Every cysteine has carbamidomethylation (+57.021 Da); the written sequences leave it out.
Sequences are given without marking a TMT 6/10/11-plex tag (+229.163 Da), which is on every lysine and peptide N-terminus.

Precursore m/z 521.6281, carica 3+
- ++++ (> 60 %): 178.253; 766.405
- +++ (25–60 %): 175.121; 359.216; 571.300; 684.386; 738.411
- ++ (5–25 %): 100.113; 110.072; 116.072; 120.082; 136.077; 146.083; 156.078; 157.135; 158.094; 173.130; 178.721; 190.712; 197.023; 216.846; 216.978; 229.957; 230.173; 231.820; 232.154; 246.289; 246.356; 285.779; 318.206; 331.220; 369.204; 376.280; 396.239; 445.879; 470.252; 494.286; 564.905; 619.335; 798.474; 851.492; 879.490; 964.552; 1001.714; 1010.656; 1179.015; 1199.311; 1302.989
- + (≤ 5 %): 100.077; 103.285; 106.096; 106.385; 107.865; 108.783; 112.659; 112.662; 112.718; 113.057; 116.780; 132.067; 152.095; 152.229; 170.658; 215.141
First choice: EYPFILTTGHR - 0.99
Molecular formula: C70[13C]4H112N17[15N]O19
Mass error: +10.8 ppm
Share of listed intensity explained: 54%
Bond coverage: 8 of 10
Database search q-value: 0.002
Protein match: Molybdopterin oxidoreductase (Dhaf_2511, B8FUC5)
Residues: 622-632
Protein's organism: Desulfitobacterium hafniense
Measured neutral mass: 1561.862 Da
Order not fixed by the main ion series: Y2-P3, G9-H10
Explained peaks: 175.121 y1, 369.204 y3, 470.252 y4, 571.300 y5, 684.386 y6, 359.216 b1, 619.335 b3, 766.405 b4, 879.490 b5, 158.094 y1-17, 331.220 a1, 494.286 a2, 738.411 a4, 851.492 a5, 215.141 internal-LT, 110.072 imm(H), 120.082 imm(F), 136.077 imm(Y), 230.173 whole tag

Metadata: Sampled organism(s): Desulfitobacterium hafniense DCB-2. Sample conditions: strain: DCB-2; material: cells; extract: OFF-Gel peptide fraction; fraction: 10. Protease used: trypsin. Fragmentation: HCD; instrument: Orbitrap Fusion Lumos.